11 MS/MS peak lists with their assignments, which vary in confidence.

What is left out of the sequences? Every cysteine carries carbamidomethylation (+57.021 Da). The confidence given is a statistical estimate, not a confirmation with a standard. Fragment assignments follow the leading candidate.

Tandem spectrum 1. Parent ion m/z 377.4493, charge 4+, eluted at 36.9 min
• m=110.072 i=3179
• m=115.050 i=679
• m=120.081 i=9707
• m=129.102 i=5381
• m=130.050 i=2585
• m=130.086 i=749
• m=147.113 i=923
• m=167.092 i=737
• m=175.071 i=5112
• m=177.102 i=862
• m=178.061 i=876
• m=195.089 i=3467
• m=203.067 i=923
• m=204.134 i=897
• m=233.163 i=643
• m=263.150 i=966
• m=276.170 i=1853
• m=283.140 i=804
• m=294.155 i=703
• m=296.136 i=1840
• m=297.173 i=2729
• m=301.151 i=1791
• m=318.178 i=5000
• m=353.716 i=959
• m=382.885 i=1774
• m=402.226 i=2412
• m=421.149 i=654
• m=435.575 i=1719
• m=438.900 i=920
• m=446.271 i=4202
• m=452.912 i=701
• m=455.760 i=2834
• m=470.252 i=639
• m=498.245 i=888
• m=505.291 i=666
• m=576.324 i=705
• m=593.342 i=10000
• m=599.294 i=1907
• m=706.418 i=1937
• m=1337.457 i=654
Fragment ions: 147.113 [y1] | 204.134 [y2] | 318.178 [y3] | 446.271 [y4] | 593.342 [y5] | 297.173 [y5^2] | 706.418 [y6] | 353.716 [y6^2] | 455.760 [y8^2] | 505.291 [y9^2] | 382.885 [y10^3] | 435.575 [y12^3] | 203.067 [b2] | 129.102 [y1-18] | 130.086 [y1-17] | 301.151 [y3-17] | 175.071 [a2] | 167.092 [internal GH-28] | 195.089 [internal GH] | 276.170 [internal FK] | 294.155 [internal GHV] | 296.136 [internal TGH] | 110.072 [imm. H] | 120.081 [imm. F]
Interpretation: DSTGHVGFIFKNGK, probability 0.99

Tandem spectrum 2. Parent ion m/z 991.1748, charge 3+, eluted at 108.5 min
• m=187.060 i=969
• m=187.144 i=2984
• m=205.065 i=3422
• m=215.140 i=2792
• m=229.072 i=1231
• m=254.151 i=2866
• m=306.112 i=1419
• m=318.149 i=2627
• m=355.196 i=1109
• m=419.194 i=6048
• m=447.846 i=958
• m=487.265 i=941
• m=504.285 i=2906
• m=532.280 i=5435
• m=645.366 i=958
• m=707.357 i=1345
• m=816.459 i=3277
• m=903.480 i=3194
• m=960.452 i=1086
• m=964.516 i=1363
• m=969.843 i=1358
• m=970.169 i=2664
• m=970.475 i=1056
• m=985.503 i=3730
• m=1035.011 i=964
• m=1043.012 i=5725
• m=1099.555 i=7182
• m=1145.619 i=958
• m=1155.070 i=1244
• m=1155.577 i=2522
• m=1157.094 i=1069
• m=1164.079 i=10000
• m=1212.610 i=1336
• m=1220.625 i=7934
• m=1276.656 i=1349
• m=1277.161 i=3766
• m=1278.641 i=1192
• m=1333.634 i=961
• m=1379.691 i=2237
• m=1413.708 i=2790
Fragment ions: 816.459 [y7] | 903.480 [y8] | 1145.619 [y10] | 1276.656 [y11] | 1413.708 [y12] | 707.357 [y12^2] | 985.503 [y17^2] | 1043.012 [y18^2] | 1099.555 [y19^2] | 1164.079 [y20^2] | 1220.625 [y21^2] | 1277.161 [y22^2] | 215.140 [b2] | 419.194 [b4] | 532.280 [b5] | 645.366 [b6] | 1035.011 [b18^2] | 1155.070 [y20-18^2] | 1155.577 [y20-17^2] | 254.151 [b3-18] | 355.196 [b4-64] | 187.144 [a2] | 504.285 [a5] | 969.843 [prec-64^3] | 205.065 [internal GM(+15.99)] | 306.112 [internal TGM(+15.99)] | 318.149 [internal GM(+15.99)L] | 970.169 [prec-64^3 iso1]
Interpretation: ITGM(+15.99)LLEIDNSELLHMLESPESLRSK, probability 0.90

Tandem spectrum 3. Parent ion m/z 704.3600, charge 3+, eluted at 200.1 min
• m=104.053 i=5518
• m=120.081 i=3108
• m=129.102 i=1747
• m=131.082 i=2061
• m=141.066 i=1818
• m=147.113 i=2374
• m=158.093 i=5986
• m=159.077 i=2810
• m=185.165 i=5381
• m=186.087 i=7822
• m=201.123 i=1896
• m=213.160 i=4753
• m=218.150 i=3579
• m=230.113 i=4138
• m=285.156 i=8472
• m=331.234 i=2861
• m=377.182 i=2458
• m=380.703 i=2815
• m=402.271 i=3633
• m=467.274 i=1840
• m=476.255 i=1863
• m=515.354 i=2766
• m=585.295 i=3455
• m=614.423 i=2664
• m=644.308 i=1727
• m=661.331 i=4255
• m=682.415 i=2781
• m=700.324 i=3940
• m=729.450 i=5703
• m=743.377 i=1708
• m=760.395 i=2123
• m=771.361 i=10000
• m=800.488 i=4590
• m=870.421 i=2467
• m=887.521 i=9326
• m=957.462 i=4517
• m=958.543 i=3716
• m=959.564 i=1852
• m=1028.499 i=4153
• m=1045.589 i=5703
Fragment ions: 147.113 [y1] | 218.150 [y2] | 331.234 [y3] | 402.271 [y4] | 515.354 [y5] | 614.423 [y6] | 729.450 [y7] | 800.488 [y8] | 887.521 [y9] | 1045.589 [y11] | 186.087 [b2] | 285.156 [b3] | 661.331 [b6] | 760.395 [b7] | 129.102 [y1-18] | 201.123 [y2-17] | 644.308 [b6-17] | 743.377 [b7-17] | 158.093 [a2] | 131.082 [internal SA-28] | 141.066 [internal SA-18] | 159.077 [internal SA] | 185.165 [internal VL-28] | 213.160 [internal VL] | 230.113 [internal TQ] | 377.182 [internal TQF] | 104.053 [imm. M] | 120.081 [imm. F]
Interpretation: NAVTQFVSSMSASADVLALAK picked at isotope +1, probability 0.90

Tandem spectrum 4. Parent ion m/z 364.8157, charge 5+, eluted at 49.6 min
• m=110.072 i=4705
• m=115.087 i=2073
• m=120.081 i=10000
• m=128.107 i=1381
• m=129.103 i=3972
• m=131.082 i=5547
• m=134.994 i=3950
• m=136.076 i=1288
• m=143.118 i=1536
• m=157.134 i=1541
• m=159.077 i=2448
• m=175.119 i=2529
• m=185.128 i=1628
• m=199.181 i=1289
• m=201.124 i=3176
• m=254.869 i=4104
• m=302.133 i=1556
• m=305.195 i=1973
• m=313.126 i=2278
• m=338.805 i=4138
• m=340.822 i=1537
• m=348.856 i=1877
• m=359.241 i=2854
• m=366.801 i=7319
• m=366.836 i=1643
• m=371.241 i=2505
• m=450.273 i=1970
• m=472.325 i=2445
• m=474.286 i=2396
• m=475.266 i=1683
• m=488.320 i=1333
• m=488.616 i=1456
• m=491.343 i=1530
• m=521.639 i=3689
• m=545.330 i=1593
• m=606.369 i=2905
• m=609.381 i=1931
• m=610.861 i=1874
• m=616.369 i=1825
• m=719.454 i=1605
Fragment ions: 175.119 [y1] | 359.241 [y3] | 472.325 [y4] | 609.381 [y5] | 305.195 [y5^2] | 610.861 [y11^2] | 450.273 [y12^3] | 488.616 [y13^3] | 521.639 [y14^3] | 110.072 [imm. H]
Interpretation: VSAVDKKGDTPLHIAIR, probability 0.99

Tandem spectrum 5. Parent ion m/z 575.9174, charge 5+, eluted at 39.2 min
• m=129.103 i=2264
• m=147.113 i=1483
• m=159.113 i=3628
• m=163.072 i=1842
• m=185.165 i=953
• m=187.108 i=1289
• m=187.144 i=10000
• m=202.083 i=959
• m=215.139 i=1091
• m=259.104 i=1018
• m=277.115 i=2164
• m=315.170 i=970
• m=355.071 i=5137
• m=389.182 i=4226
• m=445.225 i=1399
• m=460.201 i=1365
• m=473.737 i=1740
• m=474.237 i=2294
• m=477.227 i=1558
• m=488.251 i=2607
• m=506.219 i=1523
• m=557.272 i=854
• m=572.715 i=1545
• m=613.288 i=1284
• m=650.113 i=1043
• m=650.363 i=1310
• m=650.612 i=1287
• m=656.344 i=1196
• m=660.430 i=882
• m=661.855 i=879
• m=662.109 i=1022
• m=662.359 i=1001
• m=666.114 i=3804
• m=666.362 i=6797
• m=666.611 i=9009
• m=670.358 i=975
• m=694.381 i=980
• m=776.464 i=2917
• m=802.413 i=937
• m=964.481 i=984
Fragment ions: 147.113 [y1] | 660.430 [y6] | 776.464 [y14^2] | 215.139 [b2] | 613.288 [b11^2] | 129.103 [y1-18] | 187.144 [a2]
Interpretation: TITM(+15.99)HKDSTGHVGFIFKNGKITSIVK, probability 0.60

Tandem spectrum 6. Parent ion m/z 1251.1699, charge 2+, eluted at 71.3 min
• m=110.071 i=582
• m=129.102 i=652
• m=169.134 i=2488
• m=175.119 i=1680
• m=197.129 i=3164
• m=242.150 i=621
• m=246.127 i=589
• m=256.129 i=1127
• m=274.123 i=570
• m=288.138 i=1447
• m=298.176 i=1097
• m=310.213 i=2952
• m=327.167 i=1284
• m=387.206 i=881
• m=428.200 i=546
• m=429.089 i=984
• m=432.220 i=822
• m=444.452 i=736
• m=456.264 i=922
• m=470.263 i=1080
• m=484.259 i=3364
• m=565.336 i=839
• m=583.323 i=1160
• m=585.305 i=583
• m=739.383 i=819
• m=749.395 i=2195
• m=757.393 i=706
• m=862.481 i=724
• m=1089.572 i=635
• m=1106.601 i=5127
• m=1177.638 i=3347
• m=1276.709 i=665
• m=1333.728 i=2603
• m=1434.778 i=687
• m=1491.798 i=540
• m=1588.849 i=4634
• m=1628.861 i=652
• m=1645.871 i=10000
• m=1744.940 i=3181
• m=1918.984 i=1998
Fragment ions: 175.119 [y1] | 432.220 [y3] | 749.395 [y6] | 862.481 [y7] | 1106.601 [y9] | 1177.638 [y10] | 1276.709 [y11] | 1333.728 [y12] | 1434.778 [y13] | 1491.798 [y14] | 1588.849 [y15] | 1645.871 [y16] | 1744.940 [y17] | 757.393 [b7] | 1089.572 [y9-17] | 739.383 [b7-18] | 169.134 [internal PV-28] | 197.129 [internal PV] | 242.150 [internal IQ] | 256.129 [internal PGT] | 288.138 [internal MVG] | 298.176 [internal TPV] | 310.213 [internal PVI]
Interpretation: (+43.01)-ATTPVIMVGPGTGVAPFIGFIQER, probability 0.99

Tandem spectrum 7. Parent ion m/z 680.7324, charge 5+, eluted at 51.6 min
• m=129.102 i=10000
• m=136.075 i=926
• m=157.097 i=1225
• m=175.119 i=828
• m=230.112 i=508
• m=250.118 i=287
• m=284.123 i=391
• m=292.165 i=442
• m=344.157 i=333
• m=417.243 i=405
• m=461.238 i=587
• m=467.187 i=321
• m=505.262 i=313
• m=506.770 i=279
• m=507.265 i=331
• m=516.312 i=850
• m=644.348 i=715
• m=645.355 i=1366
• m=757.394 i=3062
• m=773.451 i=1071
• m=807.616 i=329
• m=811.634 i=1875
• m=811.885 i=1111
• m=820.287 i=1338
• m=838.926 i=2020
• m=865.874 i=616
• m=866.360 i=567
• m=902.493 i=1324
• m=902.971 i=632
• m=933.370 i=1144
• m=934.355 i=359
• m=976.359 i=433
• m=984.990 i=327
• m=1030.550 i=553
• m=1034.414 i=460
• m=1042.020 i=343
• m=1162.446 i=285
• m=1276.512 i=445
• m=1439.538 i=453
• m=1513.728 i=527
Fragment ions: 175.119 [y1] | 417.243 [y3] | 516.312 [y4] | 645.355 [y5] | 773.451 [y6] | 902.493 [y7] | 1030.550 [y8] | 644.348 [y11^2] | 757.394 [y13^2] | 505.262 [y13^3] | 838.926 [y14^2] | 902.971 [y15^2] | 157.097 [b2] | 506.770 [y8-18^2] | 507.265 [y8-17^2] | 129.102 [a2] | 230.112 [internal TQ] | 284.123 [internal PEG] | 292.165 [internal YK] | 344.157 [internal TQN] | 136.075 [imm. Y]
Interpretation: GVGSDRCEDITQNYKYPEGSLQEKEVLER, probability 0.90

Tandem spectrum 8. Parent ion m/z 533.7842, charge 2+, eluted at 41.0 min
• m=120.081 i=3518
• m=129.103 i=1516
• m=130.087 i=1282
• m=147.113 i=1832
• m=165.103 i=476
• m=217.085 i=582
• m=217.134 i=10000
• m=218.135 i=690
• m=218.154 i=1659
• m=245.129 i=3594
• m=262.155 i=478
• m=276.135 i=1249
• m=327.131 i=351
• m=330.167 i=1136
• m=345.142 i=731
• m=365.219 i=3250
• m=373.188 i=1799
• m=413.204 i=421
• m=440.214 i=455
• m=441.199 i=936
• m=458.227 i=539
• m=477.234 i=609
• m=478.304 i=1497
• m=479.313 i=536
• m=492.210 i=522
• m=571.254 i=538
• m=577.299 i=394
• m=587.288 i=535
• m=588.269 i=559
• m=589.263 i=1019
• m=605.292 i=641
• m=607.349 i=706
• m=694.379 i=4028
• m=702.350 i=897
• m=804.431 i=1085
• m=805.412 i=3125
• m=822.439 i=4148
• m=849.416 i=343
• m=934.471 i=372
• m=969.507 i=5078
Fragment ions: 147.113 [y1] | 365.219 [y3] | 478.304 [y4] | 607.349 [y5] | 694.379 [y6] | 822.439 [y7] | 969.507 [y8] | 245.129 [b2] | 373.188 [b3] | 589.263 [b5] | 702.350 [b6] | 849.416 [b7] | 129.103 [y1-18] | 130.087 [y1-17] | 804.431 [y7-18] | 805.412 [y7-17] | 571.254 [b5-18] | 217.134 [a2] | 276.135 [internal FQ] | 327.131 [internal QSE-18] | 330.167 [internal SEI] | 345.142 [internal QSE] | 458.227 [internal QSEI] | 477.234 [internal SEIF] | 492.210 [internal FQSE] | 120.081 [imm. F]
Interpretation: PFQSEIFAK, probability 0.70 or PFQSELFAK, probability 0.25
The I/L forms fit the peaks equally well.

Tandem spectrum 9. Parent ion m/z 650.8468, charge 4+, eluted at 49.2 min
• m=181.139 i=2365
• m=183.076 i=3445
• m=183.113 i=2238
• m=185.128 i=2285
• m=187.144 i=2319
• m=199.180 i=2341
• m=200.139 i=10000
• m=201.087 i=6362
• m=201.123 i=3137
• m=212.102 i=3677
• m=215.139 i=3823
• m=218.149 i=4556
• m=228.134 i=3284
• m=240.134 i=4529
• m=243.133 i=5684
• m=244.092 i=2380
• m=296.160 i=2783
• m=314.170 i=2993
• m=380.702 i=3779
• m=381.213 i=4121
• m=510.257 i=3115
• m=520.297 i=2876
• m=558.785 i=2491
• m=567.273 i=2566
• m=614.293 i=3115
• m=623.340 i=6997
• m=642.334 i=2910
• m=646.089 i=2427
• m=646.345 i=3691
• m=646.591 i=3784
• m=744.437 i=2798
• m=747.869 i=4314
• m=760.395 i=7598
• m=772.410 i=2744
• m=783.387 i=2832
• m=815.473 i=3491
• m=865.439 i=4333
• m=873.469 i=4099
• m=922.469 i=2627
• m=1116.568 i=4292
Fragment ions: 218.149 [y2] | 381.213 [y3] | 510.257 [y4] | 623.340 [y5] | 760.395 [y6] | 380.702 [y6^2] | 873.469 [y7] | 1116.568 [y9] | 558.785 [y9^2] | 201.087 [b2] | 314.170 [b3] | 200.139 [y2-18] | 201.123 [y2-17] | 642.334 [y11-17^2] | 183.076 [b2-18] | 296.160 [b3-18] | 783.387 [b7-18] | 646.089 [prec-18^4] | 646.345 [prec-17^4] | 185.128 [internal AL] | 215.139 [internal LE-28] | 243.133 [internal LE] | 244.092 [internal DQ] | 646.591 [prec-17^4 iso1]
Interpretation: EALEKTEKQLEAIDQLHLEYAK picked at isotope +1, probability 0.90

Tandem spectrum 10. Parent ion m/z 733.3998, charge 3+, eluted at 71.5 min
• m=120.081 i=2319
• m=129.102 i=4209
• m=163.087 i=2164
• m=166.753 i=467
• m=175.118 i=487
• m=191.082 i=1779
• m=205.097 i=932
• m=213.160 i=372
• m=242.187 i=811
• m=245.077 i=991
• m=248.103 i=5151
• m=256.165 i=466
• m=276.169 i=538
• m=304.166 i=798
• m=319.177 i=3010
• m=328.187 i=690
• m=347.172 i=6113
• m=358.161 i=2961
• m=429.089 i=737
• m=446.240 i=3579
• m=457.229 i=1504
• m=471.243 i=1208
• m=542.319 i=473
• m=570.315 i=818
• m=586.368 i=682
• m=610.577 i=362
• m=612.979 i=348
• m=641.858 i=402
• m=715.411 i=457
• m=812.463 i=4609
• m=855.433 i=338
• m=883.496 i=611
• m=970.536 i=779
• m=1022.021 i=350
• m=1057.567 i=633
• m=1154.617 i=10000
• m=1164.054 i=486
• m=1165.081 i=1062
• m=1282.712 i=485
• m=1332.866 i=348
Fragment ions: 175.118 [y1] | 586.368 [y5] | 715.411 [y6] | 812.463 [y7] | 883.496 [y8] | 970.536 [y9] | 1057.567 [y10] | 1154.617 [y11] | 1282.712 [y12] | 641.858 [y12^2] | 191.082 [b1] | 248.103 [b2] | 347.172 [b3] | 446.240 [b4] | 163.087 [a1] | 319.177 [a3] | 213.160 [internal VL] | 242.187 [internal IK] | 245.077 [internal DE] | 256.165 [internal GVV] | 328.187 [internal VLD] | 358.161 [internal LDE] | 457.229 [internal VLDE] | 471.243 [internal LDEI] | 120.081 [imm. F]
Interpretation: (+43.01)-FGVVLDEIKPSSAPELQAVR, probability 0.99

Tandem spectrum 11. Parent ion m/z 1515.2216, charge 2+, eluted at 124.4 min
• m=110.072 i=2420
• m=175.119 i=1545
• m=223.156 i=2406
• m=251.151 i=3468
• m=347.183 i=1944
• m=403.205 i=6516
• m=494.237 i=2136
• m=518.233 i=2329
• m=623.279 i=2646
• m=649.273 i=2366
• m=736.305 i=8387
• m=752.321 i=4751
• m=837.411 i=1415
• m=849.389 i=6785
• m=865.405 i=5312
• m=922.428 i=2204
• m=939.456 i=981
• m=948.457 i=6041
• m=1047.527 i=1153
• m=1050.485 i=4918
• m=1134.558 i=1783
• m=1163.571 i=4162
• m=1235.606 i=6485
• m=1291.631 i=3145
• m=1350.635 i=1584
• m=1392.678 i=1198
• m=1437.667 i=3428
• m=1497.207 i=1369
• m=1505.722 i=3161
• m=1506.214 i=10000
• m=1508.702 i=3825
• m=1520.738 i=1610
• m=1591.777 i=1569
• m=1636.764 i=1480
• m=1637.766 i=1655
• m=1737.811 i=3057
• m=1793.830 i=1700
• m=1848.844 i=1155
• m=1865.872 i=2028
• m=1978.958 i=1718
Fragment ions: 175.119 [y1] | 403.205 [y3] | 518.233 [y4] | 649.273 [y5] | 736.305 [y6] | 849.389 [y7] | 948.457 [y8] | 1047.527 [y9] | 1134.558 [y10] | 1235.606 [y11] | 1350.635 [y12] | 1437.667 [y13] | 1508.702 [y14] | 1636.764 [y15] | 1737.811 [y16] | 1865.872 [y17] | 1978.958 [y18] | 251.151 [b2] | 494.237 [b4] | 623.279 [b5] | 752.321 [b6] | 865.405 [b7] | 922.428 [b8] | 1050.485 [b9] | 1163.571 [b10] | 1291.631 [b11] | 1392.678 [b12] | 1520.738 [b13] | 1591.777 [b14] | 1793.830 [b16] | 1848.844 [y17-17] | 347.183 [b3-18] | 223.156 [a2] | 837.411 [a7] | 1505.722 [prec-18^2] | 1506.214 [prec-17^2] | 110.072 [imm. H] | 1637.766 [y15 iso1]
Interpretation: HLNEEELGQLQTQASDTSVVLSMDNNR picked at isotope +1, probability 0.90

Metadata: Taxonomy: Homo sapiens. Digestion: trypsin. The peptide ions were fragmented by HCD.